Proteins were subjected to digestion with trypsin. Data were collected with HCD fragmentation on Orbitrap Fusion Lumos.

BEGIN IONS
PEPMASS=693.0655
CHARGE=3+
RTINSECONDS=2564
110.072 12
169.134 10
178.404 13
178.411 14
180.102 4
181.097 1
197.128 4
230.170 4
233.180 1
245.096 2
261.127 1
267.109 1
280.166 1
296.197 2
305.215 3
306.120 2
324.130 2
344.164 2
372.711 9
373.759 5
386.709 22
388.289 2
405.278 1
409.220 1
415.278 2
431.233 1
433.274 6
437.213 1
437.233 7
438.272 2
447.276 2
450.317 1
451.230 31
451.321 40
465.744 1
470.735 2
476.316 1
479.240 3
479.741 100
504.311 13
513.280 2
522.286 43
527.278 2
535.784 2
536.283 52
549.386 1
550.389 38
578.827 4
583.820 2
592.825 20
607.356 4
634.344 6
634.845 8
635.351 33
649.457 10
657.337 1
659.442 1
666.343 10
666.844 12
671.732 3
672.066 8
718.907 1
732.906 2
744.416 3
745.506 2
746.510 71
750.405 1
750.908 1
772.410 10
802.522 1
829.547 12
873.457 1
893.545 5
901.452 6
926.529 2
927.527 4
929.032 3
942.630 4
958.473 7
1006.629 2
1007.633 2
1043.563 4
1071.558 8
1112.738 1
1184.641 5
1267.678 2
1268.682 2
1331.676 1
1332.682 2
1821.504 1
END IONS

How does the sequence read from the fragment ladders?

A neutral mass of 2076.175 Da follows from the precursor at m/z 693.0655 with charge 3+.

y series, C-terminal end first, starting from the mass of water plus a proton (19.018):
y1 451.321: +432.303 = K(+304.21)
y2 550.389: +99.068 = V
y3 649.457: +99.068 = V
y4 746.510: +97.053 = P
y5 893.545: +147.035 = M(+15.99)
y6 1006.629: +113.084 = L/I
Delta (MH+ - last y): 1070.55 = an unassigned stretch

b series from the N-terminal end, starting value H+ (1.007):
b1 433.274: +432.267 = Q with the terminal +304.21
b2 504.311: +71.037 = A
b3 635.351: +131.040 = M
b4 772.410: +137.059 = H
b5 901.452: +129.042 = E
b6 958.473: +57.021 = G
b7 1071.558: +113.085 = L/I
b8 1184.641: +113.083 = L/I
b9 1331.676: +147.035 = M(+15.99)

For the matched peptide, (tmtpro)-QAMHEGLLM(ox)PVVK(tmtpro), the calculated mass is 2076.172 Da. Note that the steps do not separate L from I.

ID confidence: 0.99
Ions assigned: 451.321 y1 +K(tmtpro); 550.389 y2 +V; 649.457 y3 +V; 746.510 y4 +P; 373.759 y4(2+); 893.545 y5 +M(ox); 447.276 y5(2+); 1006.629 y6 +L; 433.274 b1 +(tmtpro)-Q; 504.311 b2 +A; 635.351 b3 +M; 772.410 b4 +H; 386.709 b4(2+); 901.452 b5 +E; 451.230 b5(2+); 958.473 b6 +G; 479.741 b6(2+); 1071.558 b7 +L; 536.283 b7(2+); 1184.641 b8 +L; 592.825 b8(2+); 1331.676 b9 +M(ox); 666.343 b9(2+); 829.547 y5-CH4SO; 415.278 y5-CH4SO(2+); 942.630 y6-CH4SO; 1112.738 y8-CH4SO; 470.735 b6-H2O(2+); 527.278 b7-H2O(2+); 583.820 b8-H2O(2+); 1267.678 b9-CH4SO; 657.337 b9-H2O(2+); 405.278 a1; 476.316 a2; 607.356 a3; 744.416 a4; 873.457 a5; 1043.563 a7; 671.732 precursor-CH4SO(3+); 169.134 internal PV-CO; 197.128 internal PV; 245.096 internal M(ox)P; 261.127 internal LM(ox); 267.109 internal HE; 296.197 internal PVV; 306.120 internal HEG-H2O; 324.130 internal HEG; 344.164 internal M(ox)PV; 431.233 internal GLLM(ox); 437.213 internal HEGL; 110.072 imm H; 305.215 tag ion; 666.844 b9(2+)+i; 1007.633 y6+i; 1268.682 b9-CH4SO+i; 1332.682 b9+i